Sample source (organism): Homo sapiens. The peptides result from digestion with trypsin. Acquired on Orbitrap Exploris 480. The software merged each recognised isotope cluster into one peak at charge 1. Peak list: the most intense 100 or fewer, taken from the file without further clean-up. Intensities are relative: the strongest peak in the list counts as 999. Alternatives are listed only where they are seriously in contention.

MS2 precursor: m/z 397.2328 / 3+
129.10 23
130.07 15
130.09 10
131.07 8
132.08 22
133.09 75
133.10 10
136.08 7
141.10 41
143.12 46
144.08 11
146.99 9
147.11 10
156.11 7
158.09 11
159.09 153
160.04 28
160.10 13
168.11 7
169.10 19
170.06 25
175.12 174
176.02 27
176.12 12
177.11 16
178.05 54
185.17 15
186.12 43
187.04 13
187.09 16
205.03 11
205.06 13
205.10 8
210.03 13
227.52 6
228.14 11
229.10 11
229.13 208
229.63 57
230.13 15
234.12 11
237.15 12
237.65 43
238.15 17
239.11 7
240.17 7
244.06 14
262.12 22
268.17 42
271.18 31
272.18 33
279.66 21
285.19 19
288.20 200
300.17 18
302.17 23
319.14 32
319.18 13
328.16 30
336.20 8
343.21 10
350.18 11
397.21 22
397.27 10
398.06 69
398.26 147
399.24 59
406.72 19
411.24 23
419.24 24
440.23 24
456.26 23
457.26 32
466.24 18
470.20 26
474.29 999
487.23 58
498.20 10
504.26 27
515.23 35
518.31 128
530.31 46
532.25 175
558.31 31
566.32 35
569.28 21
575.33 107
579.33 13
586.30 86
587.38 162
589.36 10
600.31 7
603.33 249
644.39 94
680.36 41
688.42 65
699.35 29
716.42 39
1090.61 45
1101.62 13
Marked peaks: [(175.12, "y_1 +R"), (288.20, "y_2 +L"), (474.29, "y_3 +W"), (237.65, "y_3^2+"), (587.38, "y_4 +I"), (644.39, "y_5 +G"), (285.19, "b_2 +[+57.0215]-VK"), (399.24, "b_3 +N"), (603.33, "b_5 +FG"), (302.17, "b_5^2+"), (716.42, "b_6 +I"), (158.09, "y_1-NH3"), (271.18, "y_2-NH3"), (457.26, "y_3-NH3"), (229.13, "y_3-NH3^2+"), (268.17, "b_2-NH3"), (586.30, "b_5-NH3"), (129.10, "a_1"), (575.33, "a_5"), (688.42, "a_6"), (205.10, "internal FG"), (234.12, "internal NF-CO"), (262.12, "internal NF"), (272.18, "internal IW-CO"), (300.17, "internal IW"), (319.14, "internal NFG"), (159.09, "immonium W"), (160.10, "immonium W M+1"), (176.12, "y_1 M+1"), (229.63, "y_3-NH3^2+ M+1"), (230.13, "y_3-NH3^2+ M+2"), (238.15, "y_3^2+ M+1")]
Sequence: [+57.0215]-VKNFGIWLR
Match confidence: moderate
Competing matches: VK[+57.0215]NFGIWLR (very weak)
Protein match: Large ribosomal subunit protein eL20 (RPL18A, Q02543)
Species: Homo sapiens
Measured neutral mass: 1188.677 Da